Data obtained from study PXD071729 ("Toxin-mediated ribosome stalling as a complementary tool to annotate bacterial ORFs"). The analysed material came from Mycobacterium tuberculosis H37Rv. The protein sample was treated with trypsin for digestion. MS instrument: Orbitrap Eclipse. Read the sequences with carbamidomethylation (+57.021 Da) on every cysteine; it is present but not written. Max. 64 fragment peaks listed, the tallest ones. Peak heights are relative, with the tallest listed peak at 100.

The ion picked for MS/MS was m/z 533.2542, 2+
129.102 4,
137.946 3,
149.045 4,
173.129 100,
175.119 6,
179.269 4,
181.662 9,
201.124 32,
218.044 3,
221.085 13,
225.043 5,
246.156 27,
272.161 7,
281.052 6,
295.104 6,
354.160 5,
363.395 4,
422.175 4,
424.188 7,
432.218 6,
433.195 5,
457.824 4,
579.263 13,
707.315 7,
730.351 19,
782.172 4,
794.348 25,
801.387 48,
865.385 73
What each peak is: y1 +R (175.12), y2 +A (246.16), y4 +AD (432.22), y6 +QM[Oxidation] (707.32), y6++ (354.16), y7 +S (794.35), y8 +A (865.39), y8++ (433.20), b2 +TV (201.12), b3 +A (272.16), y7-CH4SO (730.35), y8-CH4SO (801.39), y8-H2O++ (424.19), a2 (173.13)
ID: TVASQM[Oxidation]ADAR
Match probability: 99%
Other contenders: none close
PTMs: oxidation on M6 | Chemical formula: C41H72N14O17S | Precursor error: +1.7 ppm | Explained intensity: 81% | Protein match: DNA topoisomerase 1 (topA, P9WG49) | Species: Mycobacterium tuberculosis | Precursor neutral mass: 1064.494 Da | Residues whose order the peaks leave open: T1-V2, Q5-M6, A7-D8